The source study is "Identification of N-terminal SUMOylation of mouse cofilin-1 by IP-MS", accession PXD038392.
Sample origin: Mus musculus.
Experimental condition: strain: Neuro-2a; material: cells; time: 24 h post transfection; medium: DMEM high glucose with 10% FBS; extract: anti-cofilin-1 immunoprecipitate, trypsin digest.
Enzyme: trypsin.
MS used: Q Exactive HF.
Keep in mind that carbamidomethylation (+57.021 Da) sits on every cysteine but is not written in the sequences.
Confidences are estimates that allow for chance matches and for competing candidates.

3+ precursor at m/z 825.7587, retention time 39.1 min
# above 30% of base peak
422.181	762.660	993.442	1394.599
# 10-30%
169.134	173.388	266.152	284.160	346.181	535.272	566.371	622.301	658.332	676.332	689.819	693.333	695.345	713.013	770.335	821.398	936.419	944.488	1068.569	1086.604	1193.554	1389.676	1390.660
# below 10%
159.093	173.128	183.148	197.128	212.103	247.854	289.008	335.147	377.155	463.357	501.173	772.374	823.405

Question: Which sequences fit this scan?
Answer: IVM[Oxidation]TQSPLSLPVSLGDQASISCR (99%)

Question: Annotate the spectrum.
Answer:
169.134	internal-PV-CO
197.128	internal-PV
266.152	internal-PVS-H2O
284.160	internal-PVS
335.147	y2+
422.181	y3+
535.272	y4+
622.301	y5+
658.332	b6-H2O+
676.332	b6+
693.333	y6+
695.345	y13++
821.398	y7+
936.419	y8+
993.442	y9+
1068.569	b10-H2O+
1193.554	y11+
1389.676	y13+